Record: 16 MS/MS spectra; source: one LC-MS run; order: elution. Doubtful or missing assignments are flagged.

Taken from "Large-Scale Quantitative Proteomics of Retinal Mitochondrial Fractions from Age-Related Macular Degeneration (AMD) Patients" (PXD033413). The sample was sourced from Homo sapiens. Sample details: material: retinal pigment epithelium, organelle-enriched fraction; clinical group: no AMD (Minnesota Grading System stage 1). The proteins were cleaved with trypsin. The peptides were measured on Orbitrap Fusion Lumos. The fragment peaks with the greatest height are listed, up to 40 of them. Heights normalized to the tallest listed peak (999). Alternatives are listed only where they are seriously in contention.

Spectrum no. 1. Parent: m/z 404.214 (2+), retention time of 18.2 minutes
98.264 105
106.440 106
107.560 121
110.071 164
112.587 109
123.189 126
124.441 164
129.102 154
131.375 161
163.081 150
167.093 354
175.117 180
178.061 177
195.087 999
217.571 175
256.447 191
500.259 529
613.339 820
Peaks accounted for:
| m/z | ion |
|---|---|
| 175.12 | y1 +R |
| 500.26 | y4 +THS |
| 613.34 | y5 +L |
| 195.09 | b2 +GH |
| 167.09 | a2 |
| 110.07 | imm H |
ID: GHLTHSR (confidence 0.90)

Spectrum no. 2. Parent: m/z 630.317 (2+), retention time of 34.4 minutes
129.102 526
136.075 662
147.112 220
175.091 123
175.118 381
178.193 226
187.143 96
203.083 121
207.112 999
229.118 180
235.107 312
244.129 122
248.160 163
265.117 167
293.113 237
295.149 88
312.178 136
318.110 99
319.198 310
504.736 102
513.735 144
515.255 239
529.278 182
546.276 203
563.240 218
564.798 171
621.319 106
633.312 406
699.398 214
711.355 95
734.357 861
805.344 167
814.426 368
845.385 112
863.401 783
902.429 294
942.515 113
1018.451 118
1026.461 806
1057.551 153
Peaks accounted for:
| m/z | ion |
|---|---|
| 147.11 | y1 +K |
| 248.16 | y2 +T |
| 319.20 | y3 +A |
| 699.40 | y7 |
| 814.43 | y8 +D |
| 942.52 | y9 +K |
| 1057.55 | y10 +D |
| 529.28 | y10 2+ |
| 564.80 | y11 2+ +A |
| 203.08 | b2 +MA |
| 318.11 | b3 +D |
| 129.10 | y1-H2O |
| 175.09 | a2 |
| 621.32 | parent-H2O 2+ |
ID: MADKDGD[Dehydrated]LIATK (confidence 0.80); alternatively something else (confidence 0.20)

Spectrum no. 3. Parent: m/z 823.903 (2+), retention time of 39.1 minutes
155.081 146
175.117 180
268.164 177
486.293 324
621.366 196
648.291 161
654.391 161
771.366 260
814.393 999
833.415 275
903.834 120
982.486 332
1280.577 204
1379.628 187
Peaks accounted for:
| m/z | ion |
|---|---|
| 814.39 | y7 |
| 982.49 | y9 +PA |
| 1280.58 | y12 +D[Dehydrated]SN |
| 1379.63 | y13 +V |
| 155.08 | b2 +PG |
| 268.16 | b3 +L |
| 833.42 | b9 |
| 648.29 | b7-NH3 |
ID: PGLVD[Dehydrated]SNPAPPESQEK (confidence 0.30); alternatively PGLVDS[Dehydrated]NPAPPESQEK (confidence 0.10); alternatively something else (confidence 0.60)
Too few site-determining ions to place the modification firmly.

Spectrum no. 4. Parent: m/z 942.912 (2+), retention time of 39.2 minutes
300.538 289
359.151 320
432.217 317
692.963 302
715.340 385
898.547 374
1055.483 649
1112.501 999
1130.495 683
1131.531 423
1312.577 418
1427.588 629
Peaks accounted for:
| m/z | ion |
|---|---|
| 432.22 | y4 |
| 715.34 | y7 +SVD[Dehydrated] |
| 1112.50 | y12 |
| 1312.58 | y14 +AE |
| 1427.59 | y15 +D |
| 359.15 | b4 |
| 1055.48 | b12 |
ID: VGDSVDAEGPAGDSVD[Dehydrated]AEGR (confidence 0.30); alternatively VGDSVDAEGPAGDS[Dehydrated]VDAEGR (confidence 0.10); alternatively something else (confidence 0.60)
Too few site-determining ions to place the modification firmly.

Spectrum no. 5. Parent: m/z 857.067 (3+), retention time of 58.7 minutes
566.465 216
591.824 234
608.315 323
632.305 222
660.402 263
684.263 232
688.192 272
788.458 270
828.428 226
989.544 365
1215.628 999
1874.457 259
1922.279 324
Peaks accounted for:
| m/z | ion |
|---|---|
| 660.40 | y6 |
| 788.46 | y7 +Q |
| 989.54 | y9 +SN |
| 1215.63 | y11 +PE |
| 608.32 | y11 2+ |
ID: GGDDGDHFTITTHPESNQGILTTR (confidence 0.60); alternatively something else (confidence 0.40)

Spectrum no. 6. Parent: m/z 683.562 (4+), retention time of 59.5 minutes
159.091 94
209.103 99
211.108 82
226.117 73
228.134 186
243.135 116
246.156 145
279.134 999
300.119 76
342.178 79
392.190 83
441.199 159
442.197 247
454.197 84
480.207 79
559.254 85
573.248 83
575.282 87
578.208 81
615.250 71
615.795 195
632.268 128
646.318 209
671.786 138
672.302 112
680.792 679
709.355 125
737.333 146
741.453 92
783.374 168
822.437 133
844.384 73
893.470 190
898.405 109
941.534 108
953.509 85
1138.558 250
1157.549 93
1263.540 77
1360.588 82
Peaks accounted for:
| m/z | ion |
|---|---|
| 246.16 | y2 +AR |
| 575.28 | y5 +EAE |
| 646.32 | y6 +A |
| 783.37 | y7 +H |
| 392.19 | y7 2+ |
| 898.41 | y8 +D |
| 1263.54 | y11 +SDY |
| 632.27 | y11 2+ |
| 1360.59 | y12 +P |
| 680.79 | y12 2+ |
| 454.20 | y12 3+ |
| 737.33 | y13 2+ +L |
| 615.25 | b5 |
| 844.38 | b7 +TK |
| 480.21 | b8 2+ +D |
| 573.25 | b9 2+ +W |
| 279.13 | y5-H2O 2+ |
| 441.20 | y8-NH3 2+ |
| 671.79 | y12-H2O 2+ |
| 209.10 | int. HA |
| 226.12 | int. D[Dehydrated]K |
| 300.12 | int. PSD |
| 578.21 | int. PSDYD |
| 159.09 | imm W |
ID: MD[Dehydrated]KEETKDWILPSDYDHAEAEAR (confidence 0.55); alternatively MDKEETKD[Dehydrated]WILPSDYDHAEAEAR (confidence 0.10); alternatively MDKE[Dehydrated]ETKDWILPSDYDHAEAEAR (confidence 0.05); alternatively MDKEE[Dehydrated]TKDWILPSDYDHAEAEAR (confidence 0.05); alternatively something else (confidence 0.25)
Too few site-determining ions to place the modification firmly.

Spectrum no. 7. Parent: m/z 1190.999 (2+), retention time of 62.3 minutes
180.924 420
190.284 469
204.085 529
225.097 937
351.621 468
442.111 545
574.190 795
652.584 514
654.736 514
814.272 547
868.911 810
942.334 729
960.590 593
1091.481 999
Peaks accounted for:
| m/z | ion |
|---|---|
| 1091.48 | y10 |
| 225.10 | b2 +SH |
| 814.27 | b7 |
| 942.33 | b8 +Q |
| 574.19 | int. PGGC[Carbamidomethyl]SD |
ID: SHAC[Carbamidomethyl]ENDQYGKPGGC[Carbamidomethyl]SDIC[Carbamidomethyl]LL (confidence 0.60); alternatively something else (confidence 0.40)

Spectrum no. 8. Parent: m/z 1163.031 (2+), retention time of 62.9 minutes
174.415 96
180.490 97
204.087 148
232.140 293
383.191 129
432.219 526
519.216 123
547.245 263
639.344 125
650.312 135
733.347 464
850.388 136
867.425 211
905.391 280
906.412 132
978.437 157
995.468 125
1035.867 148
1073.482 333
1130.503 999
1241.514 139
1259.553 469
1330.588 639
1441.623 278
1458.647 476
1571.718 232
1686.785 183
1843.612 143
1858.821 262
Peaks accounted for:
| m/z | ion |
|---|---|
| 232.14 | y2 +GR |
| 432.22 | y4 +AE |
| 547.25 | y5 +D |
| 733.35 | y7 +SV |
| 905.39 | y9 +GD |
| 1073.48 | y11 +PA |
| 1130.50 | y12 +G |
| 1259.55 | y13 +E |
| 1330.59 | y14 +A |
| 1458.65 | y15 +Q |
| 1571.72 | y16 +I |
| 867.43 | b9 |
| 995.47 | b10 +Q |
| 1441.62 | y15-NH3 |
| 850.39 | b9-NH3 |
| 978.44 | b10-NH3 |
| 383.19 | int. PLGD |
ID: AEGPLGDNIQAEGPAGDSVDAEGR (confidence 0.90)

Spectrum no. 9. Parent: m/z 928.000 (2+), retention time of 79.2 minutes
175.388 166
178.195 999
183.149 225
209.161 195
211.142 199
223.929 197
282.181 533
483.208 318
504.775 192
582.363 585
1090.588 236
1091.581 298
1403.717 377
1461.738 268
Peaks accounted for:
| m/z | ion |
|---|---|
| 582.36 | y5 |
| 1090.59 | y10 |
| 1403.72 | y13 +PES |
| 211.14 | b2 +PL |
| 282.18 | b3 +A |
| 183.15 | a2 |
ID: PLALGPESPGEPQPPQLK (confidence 0.90)

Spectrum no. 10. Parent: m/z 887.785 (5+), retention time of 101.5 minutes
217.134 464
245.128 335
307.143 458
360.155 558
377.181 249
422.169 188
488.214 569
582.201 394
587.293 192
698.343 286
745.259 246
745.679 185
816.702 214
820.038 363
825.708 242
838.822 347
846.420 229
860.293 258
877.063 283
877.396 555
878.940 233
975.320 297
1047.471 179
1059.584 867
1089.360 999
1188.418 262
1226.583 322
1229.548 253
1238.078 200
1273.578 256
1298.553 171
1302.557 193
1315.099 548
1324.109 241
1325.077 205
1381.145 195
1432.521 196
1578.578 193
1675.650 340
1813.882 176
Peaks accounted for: no assignments
ID: no peptide assigned

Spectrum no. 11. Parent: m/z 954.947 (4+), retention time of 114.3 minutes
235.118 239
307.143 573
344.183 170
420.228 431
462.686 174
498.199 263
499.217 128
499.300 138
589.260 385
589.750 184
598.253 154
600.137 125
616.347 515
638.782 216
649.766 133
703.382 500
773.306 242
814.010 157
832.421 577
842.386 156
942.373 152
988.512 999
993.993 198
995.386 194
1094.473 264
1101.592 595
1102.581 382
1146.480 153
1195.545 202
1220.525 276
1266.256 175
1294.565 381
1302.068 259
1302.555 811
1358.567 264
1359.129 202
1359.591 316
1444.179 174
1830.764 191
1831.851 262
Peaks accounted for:
| m/z | ion |
|---|---|
| 307.14 | y2 +C[Carbamidomethyl]K |
| 420.23 | y3 +I |
| 616.35 | y5 +PV |
| 703.38 | y6 +S |
| 832.42 | y7 +E |
| 988.51 | y9 +GV |
| 1101.59 | y10 +L |
| 993.99 | y17 2+ |
| 462.69 | b8 2+ |
| 995.39 | b9 +A |
| 498.20 | b9 2+ |
| 1094.47 | b10 +V |
| 598.25 | b11 2+ +T |
| 1294.57 | b12 +V |
| 1220.53 | b21 2+ |
| 814.01 | b21 3+ |
| 1302.07 | b22 2+ +Y |
| 589.26 | b11-H2O 2+ |
| 589.75 | b11-NH3 2+ |
| 638.78 | b12-H2O 2+ |
| 842.39 | b15-H2O 2+ |
| 235.12 | int. PH |
| 773.31 | int. PHSC[Carbamidomethyl]QY |
ID: C[Pyro-carbamidomethyl]KESDSPHAVTVYMLEPHSC[Carbamidomethyl]QYILGVESPVIC[Carbamidomethyl]K (confidence 0.35); alternatively something else (confidence 0.65)

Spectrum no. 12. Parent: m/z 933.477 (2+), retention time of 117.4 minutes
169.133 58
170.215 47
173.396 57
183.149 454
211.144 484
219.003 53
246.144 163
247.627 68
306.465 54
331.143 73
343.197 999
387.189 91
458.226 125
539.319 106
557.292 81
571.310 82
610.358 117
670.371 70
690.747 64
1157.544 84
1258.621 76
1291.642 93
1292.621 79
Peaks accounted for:
| m/z | ion |
|---|---|
| 246.14 | y2 +LN |
| 343.20 | y3 +P |
| 539.32 | y5 +PV |
| 610.36 | y6 +A |
| 387.19 | b4 |
| 571.31 | b6 +LA |
| 670.37 | b7 +V |
| 1157.54 | b11 |
| 183.15 | int. PL-CO |
| 211.14 | int. PL |
ID: LSDALAVEDDQVAPVPLN (confidence 0.90)

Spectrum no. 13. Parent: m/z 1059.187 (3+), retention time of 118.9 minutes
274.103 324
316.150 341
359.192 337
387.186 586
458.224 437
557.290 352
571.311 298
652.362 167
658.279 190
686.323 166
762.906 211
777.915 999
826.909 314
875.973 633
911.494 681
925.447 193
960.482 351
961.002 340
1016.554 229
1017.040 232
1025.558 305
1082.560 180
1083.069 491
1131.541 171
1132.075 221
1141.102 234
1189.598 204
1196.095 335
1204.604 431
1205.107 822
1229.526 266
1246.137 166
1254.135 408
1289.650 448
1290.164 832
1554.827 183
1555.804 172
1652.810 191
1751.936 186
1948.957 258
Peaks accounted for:
| m/z | ion |
|---|---|
| 1652.81 | y14 |
| 826.91 | y14 2+ |
| 960.48 | y17 2+ +APV |
| 1131.54 | y20 2+ +DQV |
| 316.15 | b3 +LSD |
| 387.19 | b4 +A |
| 571.31 | b6 +LA |
| 1554.83 | y14-H3PO4 |
| 777.92 | y14-H3PO4 2+ |
| 875.97 | y16-H3PO4 2+ |
| 911.49 | y17-H3PO4 2+ |
| 1082.56 | y20-H3PO4 2+ |
| 1204.60 | y22-H3PO4 2+ |
| 1254.14 | y23-H3PO4 2+ |
| 1289.65 | y24-H3PO4 2+ |
| 652.36 | b7-H2O |
| 359.19 | a4 |
| 274.10 | int. SDA |
| 1205.11 | y22-H3PO4 2+ isotope |
ID: LSDALAVEDDQVAPVPLNVVETSSS[Phospho]VRER (confidence 0.25); alternatively LSDALAVEDDQVAPVPLNVVETSS[Phospho]SVRER (confidence 0.25); alternatively LSDALAVEDDQVAPVPLNVVETS[Phospho]SSVRER (confidence 0.25); alternatively LSDALAVEDDQVAPVPLNVVET[Phospho]SSSVRER (confidence 0.10)
Too few site-determining ions to place the modification firmly.

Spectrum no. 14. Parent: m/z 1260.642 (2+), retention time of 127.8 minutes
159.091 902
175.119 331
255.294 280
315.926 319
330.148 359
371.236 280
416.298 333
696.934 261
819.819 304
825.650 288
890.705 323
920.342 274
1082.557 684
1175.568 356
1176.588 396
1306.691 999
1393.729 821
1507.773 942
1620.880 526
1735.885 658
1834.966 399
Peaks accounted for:
| m/z | ion |
|---|---|
| 175.12 | y1 +R |
| 416.30 | y3 +KL |
| 1306.69 | y11 |
| 1393.73 | y12 +S |
| 1507.77 | y13 +N |
| 1620.88 | y14 +I |
| 1735.89 | y15 +D |
| 1834.97 | y16 +V |
| 1082.56 | y19 2+ +PTM |
| 1175.57 | y20 2+ +W |
| 330.15 | int. PTM |
| 159.09 | imm W |
ID: AVWPTMVDINSPESLTEAYKLR (confidence 0.90)

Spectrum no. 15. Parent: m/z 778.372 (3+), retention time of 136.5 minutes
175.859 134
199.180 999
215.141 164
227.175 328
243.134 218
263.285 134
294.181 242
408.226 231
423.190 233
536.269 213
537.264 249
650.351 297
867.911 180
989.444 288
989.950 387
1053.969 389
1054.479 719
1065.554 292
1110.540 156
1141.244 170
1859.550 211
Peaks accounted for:
| m/z | ion |
|---|---|
| 294.18 | y2 +FK |
| 408.23 | y3 +N |
| 537.26 | y4 +E |
| 650.35 | y5 +I |
| 867.91 | y14 2+ |
| 989.44 | y16 2+ +NE |
| 1053.97 | y17 2+ +E |
| 227.18 | b2 +LL |
| 1110.54 | y9-NH3 |
| 199.18 | a2 |
| 215.14 | int. LE-CO |
| 243.13 | int. LE |
| 989.95 | y16 2+ isotope |
| 1054.48 | y17 2+ isotope |
ID: LLENEETQINGFC[Carbamidomethyl]IIENFK with a sodium ion in place of a proton (+21.982 Da); the site is not settled (confidence 0.40); alternatively something else (confidence 0.60)

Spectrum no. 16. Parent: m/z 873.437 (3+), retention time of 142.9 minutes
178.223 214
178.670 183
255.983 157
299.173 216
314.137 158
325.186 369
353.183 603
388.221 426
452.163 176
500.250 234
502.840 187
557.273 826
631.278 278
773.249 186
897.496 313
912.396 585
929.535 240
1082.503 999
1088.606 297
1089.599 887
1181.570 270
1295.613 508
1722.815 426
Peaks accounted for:
| m/z | ion |
|---|---|
| 912.40 | y7 |
| 1082.50 | y9 +GL |
| 1181.57 | y10 +V |
| 1295.61 | y12 +GG |
| 353.18 | b4 |
| 500.25 | b5 +F |
| 557.27 | b6 +G |
| 325.19 | a4 |
| 299.17 | int. GLQ |
| 314.14 | int. PSE |
ID: [Glu->pyro-Glu]-ELGAFGLQVPSELGGVGLC[Carbamidomethyl]NTQYAR (confidence 0.35); alternatively something else (confidence 0.65)